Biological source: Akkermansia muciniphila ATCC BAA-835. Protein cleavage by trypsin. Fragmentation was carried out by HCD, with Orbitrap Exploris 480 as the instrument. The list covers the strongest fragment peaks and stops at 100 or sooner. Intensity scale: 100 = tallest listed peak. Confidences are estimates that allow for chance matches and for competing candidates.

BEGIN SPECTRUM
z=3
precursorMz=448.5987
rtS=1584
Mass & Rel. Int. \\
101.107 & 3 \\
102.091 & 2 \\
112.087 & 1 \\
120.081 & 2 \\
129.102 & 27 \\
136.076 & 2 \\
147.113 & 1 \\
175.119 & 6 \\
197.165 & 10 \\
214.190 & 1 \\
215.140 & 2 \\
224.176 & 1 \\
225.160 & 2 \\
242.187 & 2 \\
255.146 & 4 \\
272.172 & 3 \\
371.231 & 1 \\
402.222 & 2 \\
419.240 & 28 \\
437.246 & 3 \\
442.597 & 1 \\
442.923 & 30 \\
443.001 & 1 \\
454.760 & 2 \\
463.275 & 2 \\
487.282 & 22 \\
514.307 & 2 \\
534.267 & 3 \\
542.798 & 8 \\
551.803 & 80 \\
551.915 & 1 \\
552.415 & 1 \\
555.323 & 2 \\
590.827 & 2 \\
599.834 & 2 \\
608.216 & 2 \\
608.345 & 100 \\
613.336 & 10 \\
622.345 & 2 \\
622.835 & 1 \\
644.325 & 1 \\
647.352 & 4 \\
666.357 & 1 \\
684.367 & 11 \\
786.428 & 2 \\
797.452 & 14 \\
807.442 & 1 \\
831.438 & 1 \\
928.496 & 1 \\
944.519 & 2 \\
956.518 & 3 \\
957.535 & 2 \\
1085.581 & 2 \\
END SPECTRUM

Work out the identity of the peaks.
101.107 a1, 112.087 imm(R-NH3), 120.081 imm(F), 175.119 y1, 214.190 a2, 224.176 b2-H2O, 225.160 b2-NH3, 242.187 b2, 255.146 y2-NH3, 272.172 y2, 371.231 b3, 419.240 y3, 442.597 p-H2O+++, 442.923 p-NH3+++, 454.760 b8-NH3++, 463.275 b8++, 487.282 y8++, 534.267 y4, 542.798 y9-H2O++, 551.803 y9++, 599.834 y10-NH3++, 608.345 y10++, 647.352 y5, 786.428 y6-NH3, 1085.581 y9-NH3

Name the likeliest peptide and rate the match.
KIEGIRLDFPR, 99%

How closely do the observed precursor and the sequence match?
Against the calculated m/z of 448.5980, the error is +1.6 ppm.

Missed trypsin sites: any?
2, namely after K1 and R6.